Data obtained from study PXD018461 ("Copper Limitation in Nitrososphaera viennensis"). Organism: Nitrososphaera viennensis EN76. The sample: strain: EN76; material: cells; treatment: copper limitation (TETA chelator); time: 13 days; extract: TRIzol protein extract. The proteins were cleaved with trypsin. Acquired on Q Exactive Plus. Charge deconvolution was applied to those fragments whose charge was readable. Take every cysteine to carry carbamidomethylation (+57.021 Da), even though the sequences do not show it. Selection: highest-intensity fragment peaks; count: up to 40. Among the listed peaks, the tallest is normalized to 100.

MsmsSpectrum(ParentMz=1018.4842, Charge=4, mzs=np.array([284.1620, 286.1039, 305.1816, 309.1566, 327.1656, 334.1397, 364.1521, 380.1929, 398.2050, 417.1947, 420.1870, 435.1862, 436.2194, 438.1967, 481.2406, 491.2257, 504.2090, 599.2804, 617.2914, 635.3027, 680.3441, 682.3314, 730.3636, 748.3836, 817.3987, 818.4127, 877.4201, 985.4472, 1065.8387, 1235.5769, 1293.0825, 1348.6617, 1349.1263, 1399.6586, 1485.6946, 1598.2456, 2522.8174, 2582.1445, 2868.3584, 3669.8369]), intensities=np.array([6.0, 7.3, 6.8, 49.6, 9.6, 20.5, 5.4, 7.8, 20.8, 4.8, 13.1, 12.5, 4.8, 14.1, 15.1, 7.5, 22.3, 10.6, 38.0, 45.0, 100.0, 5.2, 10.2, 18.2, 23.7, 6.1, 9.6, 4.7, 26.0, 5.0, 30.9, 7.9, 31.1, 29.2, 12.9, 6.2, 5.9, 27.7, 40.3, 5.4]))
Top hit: AFDTSLIEPGATATIDTSAIEAGAHDYYCIVHPFMTGK [probable]
Modified residues: only the fixed ones | Calculated monoisotopic mass: 4069.9078 Da | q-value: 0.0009 | Taxon: Nitrososphaera viennensis | Observed mass: 4069.908 Da | Residues whose order the peaks leave open: A1-D3, S5-L6, P9-T12, A13-V31, P33-F34, T36-K38
Labelled peaks:
305.1816: y3
327.1656: int PGAT
334.1397: b3
364.1521: int FDT
398.2050: int PGATA
417.1947: int DTSL
435.1862: b4
436.2194: y4
504.2090: b5-H2O
617.2914: b6-H2O
635.3027: b6
680.3441: y6
730.3636: b7-H2O
748.3836: b7
817.3987: y7
877.4201: b8
2868.3584: y26